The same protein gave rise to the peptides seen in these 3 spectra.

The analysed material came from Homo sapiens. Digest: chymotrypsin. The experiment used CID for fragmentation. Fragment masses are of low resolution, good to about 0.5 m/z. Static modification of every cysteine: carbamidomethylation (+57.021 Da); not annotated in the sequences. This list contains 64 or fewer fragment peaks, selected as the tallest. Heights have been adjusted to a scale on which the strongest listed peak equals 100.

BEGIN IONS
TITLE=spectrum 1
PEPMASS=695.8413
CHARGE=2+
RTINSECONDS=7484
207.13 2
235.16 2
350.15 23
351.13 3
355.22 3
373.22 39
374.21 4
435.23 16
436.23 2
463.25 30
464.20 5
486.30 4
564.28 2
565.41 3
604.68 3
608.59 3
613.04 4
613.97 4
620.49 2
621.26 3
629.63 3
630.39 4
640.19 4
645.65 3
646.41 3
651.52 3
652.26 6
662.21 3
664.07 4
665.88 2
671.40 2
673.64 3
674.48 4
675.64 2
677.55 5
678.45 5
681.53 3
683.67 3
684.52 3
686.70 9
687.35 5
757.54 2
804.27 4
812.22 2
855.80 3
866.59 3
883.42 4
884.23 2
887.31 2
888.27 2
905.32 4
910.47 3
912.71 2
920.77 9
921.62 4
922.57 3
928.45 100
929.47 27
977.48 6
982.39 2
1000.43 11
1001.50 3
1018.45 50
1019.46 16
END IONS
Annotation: {"373.22": "y(4)", "486.30": "y(5)", "928.45": "y(9)", "235.16": "b(2)", "350.15": "b(3)", "463.25": "b(4)", "804.27": "b(7)", "905.32": "b(8)", "1018.45": "b(9)", "355.22": "y(4)-H2O", "910.47": "y(9)-H2O", "671.40": "b(6)-H2O", "887.31": "b(8)-H2O", "1000.43": "b(9)-H2O", "207.13": "a(2)", "435.23": "a(4)", "686.70": "p-H2O++", "351.13": "b(3) M+1", "374.21": "y(4) M+1", "464.20": "b(4) M+1", "929.47": "y(9) M+1", "1001.50": "b(9)-H2O M+1", "1019.46": "b(9) M+1"}
Hits: {"SFDIPEDTIPGSL": "confident, 99%"}

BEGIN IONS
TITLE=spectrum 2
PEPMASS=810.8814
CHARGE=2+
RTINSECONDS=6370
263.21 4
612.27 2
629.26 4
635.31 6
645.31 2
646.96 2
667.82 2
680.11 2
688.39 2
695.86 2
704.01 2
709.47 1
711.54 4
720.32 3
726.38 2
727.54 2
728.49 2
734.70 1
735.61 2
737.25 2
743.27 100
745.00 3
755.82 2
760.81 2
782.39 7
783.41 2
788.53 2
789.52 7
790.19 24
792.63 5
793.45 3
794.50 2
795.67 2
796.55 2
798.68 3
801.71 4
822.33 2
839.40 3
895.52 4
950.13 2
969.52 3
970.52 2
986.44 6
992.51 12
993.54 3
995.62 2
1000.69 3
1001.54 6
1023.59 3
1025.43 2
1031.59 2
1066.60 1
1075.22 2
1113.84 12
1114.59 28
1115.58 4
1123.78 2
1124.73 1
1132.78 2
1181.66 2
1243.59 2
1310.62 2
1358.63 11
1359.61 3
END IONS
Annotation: {"263.21": "y(2)", "635.31": "y(5)", "782.39": "y(6)", "895.52": "y(7)", "992.51": "y(8)", "704.01": "y(12)++", "629.26": "b(6)", "726.38": "b(7)", "839.40": "b(8)", "986.44": "b(9)", "1114.59": "b(10)", "1243.59": "b(11)", "1358.63": "b(12)", "612.27": "b(6)-NH3", "969.52": "b(9)-NH3", "727.54": "b(7) M+1", "783.41": "y(6) M+1", "970.52": "b(9)-NH3 M+1", "993.54": "y(8) M+1", "1115.58": "b(10) M+1", "1359.61": "b(12) M+1"}
Hits: {"DVNDNAPIFKEDPF": "confident, 99%"}

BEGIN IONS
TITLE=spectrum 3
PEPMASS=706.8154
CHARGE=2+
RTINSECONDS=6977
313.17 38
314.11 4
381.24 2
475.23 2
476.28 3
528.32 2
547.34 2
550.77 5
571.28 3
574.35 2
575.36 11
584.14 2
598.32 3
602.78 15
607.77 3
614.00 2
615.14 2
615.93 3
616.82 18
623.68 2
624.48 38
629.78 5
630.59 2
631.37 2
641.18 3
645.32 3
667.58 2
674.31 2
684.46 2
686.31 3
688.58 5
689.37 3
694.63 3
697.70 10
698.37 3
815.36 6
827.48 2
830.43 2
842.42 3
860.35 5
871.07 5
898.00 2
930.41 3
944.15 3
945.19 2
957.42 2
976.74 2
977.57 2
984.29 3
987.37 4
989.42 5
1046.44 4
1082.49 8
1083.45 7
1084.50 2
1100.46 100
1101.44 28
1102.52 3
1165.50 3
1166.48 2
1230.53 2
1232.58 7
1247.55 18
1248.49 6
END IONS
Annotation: {"313.17": "y(2)", "598.32": "y(5)", "842.42": "y(7)", "957.42": "y(8)", "571.28": "b(5)", "686.31": "b(6)", "815.36": "b(7)", "930.41": "b(8)", "987.37": "b(9)", "1100.46": "b(10)", "1247.55": "b(11)", "1082.49": "b(10)-H2O", "1230.53": "b(11)-NH3", "697.70": "p-H2O++", "1101.44": "b(10) M+1", "1248.49": "b(11) M+1"}
Hits: {"IVNEDDEDGIFF": "confident, 99%"}

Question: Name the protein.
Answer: Protocadherin Fat 4 (FAT4, Q6V0I7).